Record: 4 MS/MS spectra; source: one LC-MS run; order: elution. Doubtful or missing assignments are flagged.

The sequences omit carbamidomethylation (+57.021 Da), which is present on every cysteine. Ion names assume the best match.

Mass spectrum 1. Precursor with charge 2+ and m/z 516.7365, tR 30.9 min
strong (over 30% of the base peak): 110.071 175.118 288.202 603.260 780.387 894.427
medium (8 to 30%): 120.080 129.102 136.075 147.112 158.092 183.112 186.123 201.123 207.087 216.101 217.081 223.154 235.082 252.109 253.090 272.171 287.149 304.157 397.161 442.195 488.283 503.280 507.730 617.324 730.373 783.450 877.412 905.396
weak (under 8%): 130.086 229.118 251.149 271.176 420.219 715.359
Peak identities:
m/z 175.12: y1+
m/z 288.20: y2+
m/z 488.28: y4+
m/z 617.32: y5+
m/z 780.39: y6+
m/z 894.43: y7+
m/z 252.11: b2+
m/z 158.09: y1-NH3+
m/z 271.18: y2-NH3+
m/z 877.41: y7-NH3+
m/z 235.08: b2-NH3+
m/z 397.16: b3-H2O+
m/z 507.73: precursor-NH3++
m/z 110.07: imm H
m/z 136.08: imm Y
Putative peptide: HNYEAELR via the M+1 peak
Confidence in the match: 90%
Alternatives: n/a
Calculated monoisotopic mass: 1030.4832 Da

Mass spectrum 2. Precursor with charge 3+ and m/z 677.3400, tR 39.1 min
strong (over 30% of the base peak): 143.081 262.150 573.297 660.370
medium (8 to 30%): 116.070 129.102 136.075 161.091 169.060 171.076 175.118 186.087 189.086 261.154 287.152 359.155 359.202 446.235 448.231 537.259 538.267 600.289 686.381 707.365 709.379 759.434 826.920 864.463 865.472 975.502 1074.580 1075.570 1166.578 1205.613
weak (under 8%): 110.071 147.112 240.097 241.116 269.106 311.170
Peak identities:
m/z 175.12: y1+
m/z 262.15: y2+
m/z 573.30: y5+
m/z 287.15: y5++
m/z 686.38: y6+
m/z 975.50: y9+
m/z 1074.58: y10+
m/z 1205.61: y11+
m/z 189.09: b2+
m/z 826.92: b16++
m/z 171.08: b2-H2O+
m/z 359.16: b4-H2O+
m/z 161.09: a2+
m/z 269.11: internal HM
m/z 311.17: internal PNV
m/z 448.23: internal PNVH
m/z 110.07: imm H
Putative peptide: STSTPNVHMVSTTLPVDSR via the M+1 peak
Confidence in the match: 90%
Alternatives: n/a
Calculated monoisotopic mass: 2027.9946 Da

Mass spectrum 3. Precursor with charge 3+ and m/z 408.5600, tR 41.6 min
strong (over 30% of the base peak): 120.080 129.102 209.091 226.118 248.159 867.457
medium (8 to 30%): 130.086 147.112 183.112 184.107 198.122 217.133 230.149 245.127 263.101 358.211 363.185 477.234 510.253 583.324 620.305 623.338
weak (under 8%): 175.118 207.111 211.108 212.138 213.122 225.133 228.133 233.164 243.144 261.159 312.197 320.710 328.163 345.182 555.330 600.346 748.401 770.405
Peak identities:
m/z 147.11: y1+
m/z 248.16: y2+
m/z 363.19: y3+
m/z 510.25: y4+
m/z 623.34: y5+
m/z 770.41: y6+
m/z 867.46: y7+
m/z 228.13: b2+
m/z 600.35: b5+
m/z 129.10: y1-H2O+
m/z 130.09: y1-NH3+
m/z 230.15: y2-H2O+
m/z 211.11: b2-NH3+
m/z 583.32: b5-NH3+
m/z 217.13: internal PF-CO
m/z 233.16: internal FL-CO
m/z 243.14: internal NK
m/z 245.13: internal PF
m/z 261.16: internal FL
m/z 263.10: internal FD
m/z 358.21: internal PFL
m/z 477.23: internal LFDT
m/z 620.31: internal PFLFD
m/z 120.08: imm F
Putative peptide: LNKPFLFDTK via the M+1 peak
Confidence in the match: 70%
Alternatives: LN[+0.9840]KPFLFDTK 20%
The 1 Da shift has two readings: isotope or deamidation.

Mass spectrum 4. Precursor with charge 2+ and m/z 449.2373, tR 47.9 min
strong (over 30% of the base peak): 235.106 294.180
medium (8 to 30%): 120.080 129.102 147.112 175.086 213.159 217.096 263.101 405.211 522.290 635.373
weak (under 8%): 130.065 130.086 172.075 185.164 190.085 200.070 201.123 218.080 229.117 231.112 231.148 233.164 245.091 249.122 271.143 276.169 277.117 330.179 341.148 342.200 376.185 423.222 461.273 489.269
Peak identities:
m/z 147.11: y1+
m/z 294.18: y2+
m/z 423.22: y3+
m/z 522.29: y4+
m/z 635.37: y5+
m/z 263.10: b2+
m/z 376.19: b3+
m/z 129.10: y1-H2O+
m/z 130.09: y1-NH3+
m/z 276.17: y2-H2O+
m/z 405.21: y3-H2O+
m/z 245.09: b2-H2O+
m/z 235.11: a2+
m/z 185.16: internal LV-CO
m/z 201.12: internal VQ[+0.9840]-CO
m/z 213.16: internal LV
m/z 229.12: internal VQ[+0.9840]
m/z 249.12: internal Q[+0.9840]F-CO
m/z 277.12: internal Q[+0.9840]F
m/z 342.20: internal LVQ[+0.9840]
m/z 489.27: internal FLVQ[+0.9840]
m/z 120.08: imm F
Putative peptide: DFLVQ[+0.9840]FK
Confidence in the match: 99%
Alternatives: n/a
Calculated monoisotopic mass: 896.4644 Da

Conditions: Sample source (organism): Homo sapiens. Proteolysis: trypsin. Fragmentation = HCD.